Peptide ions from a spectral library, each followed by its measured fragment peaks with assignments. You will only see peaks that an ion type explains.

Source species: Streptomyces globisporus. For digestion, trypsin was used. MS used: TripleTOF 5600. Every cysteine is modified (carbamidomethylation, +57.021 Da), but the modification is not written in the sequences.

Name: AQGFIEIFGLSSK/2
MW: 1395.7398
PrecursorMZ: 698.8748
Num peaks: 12
84.08 28 Imm-K-17
86.10 100 Imm-L/I
120.08 22 Imm-F
129.10 37 y1-18
147.11 12 y1
183.08 15 b2-17
257.12 17 b3
491.28 13 y5
638.36 15 y6
880.47 15 y8
993.57 15 y9
1197.66 15 y11
Posterior probability: 99%